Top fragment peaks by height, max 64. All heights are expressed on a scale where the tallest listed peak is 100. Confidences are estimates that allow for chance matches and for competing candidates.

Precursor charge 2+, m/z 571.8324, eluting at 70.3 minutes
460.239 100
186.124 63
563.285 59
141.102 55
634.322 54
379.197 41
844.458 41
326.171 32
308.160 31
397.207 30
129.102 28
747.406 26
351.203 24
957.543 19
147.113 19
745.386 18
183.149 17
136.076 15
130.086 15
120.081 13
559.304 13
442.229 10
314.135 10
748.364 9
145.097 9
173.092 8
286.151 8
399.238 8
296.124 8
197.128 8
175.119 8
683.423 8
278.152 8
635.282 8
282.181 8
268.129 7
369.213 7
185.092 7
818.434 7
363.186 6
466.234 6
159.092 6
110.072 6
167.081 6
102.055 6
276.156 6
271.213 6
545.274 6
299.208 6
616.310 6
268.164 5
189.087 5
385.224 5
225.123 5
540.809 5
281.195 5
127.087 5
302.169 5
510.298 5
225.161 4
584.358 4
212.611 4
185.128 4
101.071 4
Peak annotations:
147.113: y1 +K
276.156: y2 +E
363.186: y3 +S
460.239: y4 +P
559.304: y5 +V
745.386: y6 +W
844.458: y7 +V
957.543: y8 +L
186.124: b1 +(cam)-K
299.208: b2 +L
584.358: b4 +VW
683.423: b5 +V
129.102: y1-H2O
130.086: y1-NH3
442.229: y4-H2O
281.195: b2-H2O
282.181: b2-NH3
271.213: a2
296.124: int PSE-H2O
314.135: int PSE
385.224: int VWV
399.238: int LVW
102.055: immonium E
159.092: immonium W
Suggested sequence: (cam)-KLVWVPSEK
How sure: uncertain, 45%
Alternative assignments: K(cam)LVWVPSEK [uncertain, 40%]
Same sequence; the site is what is uncertain.
Species: Mus musculus
Precursor neutral mass: 1141.650 Da

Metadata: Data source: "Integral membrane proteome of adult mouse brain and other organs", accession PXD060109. The sample analysed here came from Mus musculus. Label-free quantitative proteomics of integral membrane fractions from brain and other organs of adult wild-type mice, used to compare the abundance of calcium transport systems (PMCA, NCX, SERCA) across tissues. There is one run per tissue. The sample: genotype: wild type; material: bladder; extract: integral membrane fraction (carbonate-extracted); time: adult. Proteins were proteolysed with trypsin.